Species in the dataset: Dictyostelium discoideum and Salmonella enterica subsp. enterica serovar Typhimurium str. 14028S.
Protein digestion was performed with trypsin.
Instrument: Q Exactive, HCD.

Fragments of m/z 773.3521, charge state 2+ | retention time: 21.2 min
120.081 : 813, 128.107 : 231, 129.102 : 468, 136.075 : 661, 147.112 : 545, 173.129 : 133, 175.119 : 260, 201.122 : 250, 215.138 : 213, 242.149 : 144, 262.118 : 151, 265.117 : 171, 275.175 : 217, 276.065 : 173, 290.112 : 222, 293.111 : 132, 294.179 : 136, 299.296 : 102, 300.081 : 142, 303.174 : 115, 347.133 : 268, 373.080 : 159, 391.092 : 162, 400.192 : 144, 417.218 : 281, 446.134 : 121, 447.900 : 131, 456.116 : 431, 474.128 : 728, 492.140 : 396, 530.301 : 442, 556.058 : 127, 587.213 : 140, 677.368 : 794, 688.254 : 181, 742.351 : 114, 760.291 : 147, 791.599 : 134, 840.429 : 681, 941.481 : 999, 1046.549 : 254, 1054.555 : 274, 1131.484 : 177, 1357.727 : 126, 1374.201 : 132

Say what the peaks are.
{"immonium F": 120.08, "immonium Y": 136.08, "y1": 175.12, "int TL": 215.14, "int TY": 265.12, "b2": 276.07, "y2": 303.17, "b3-H2O": 373.08, "b3": 391.09, "y3-NH3": 400.19, "y3": 417.22, "b4-H2O": 474.13, "b4": 492.14, "y4": 530.30, "b5-H2O": 587.21, "y5": 677.37, "b6-H2O": 688.25, "y6": 840.43, "y7": 941.48, "y8": 1054.56}

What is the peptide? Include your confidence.
(+27.99)-SC(+57.02)DTLTYFLNQR, probability 85%; else S(+27.99)C(+57.02)DTLTYFLNQR, probability 5%

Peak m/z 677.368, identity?
The signal at m/z 677.368 corresponds to y5, namely the last 5 residues (FLNQR), charge 1+.

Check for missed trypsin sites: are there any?
Zero missed sites.

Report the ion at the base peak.
mz=941.481; ion=y7; description=the last 7 residues (TYFLNQR), charge 1+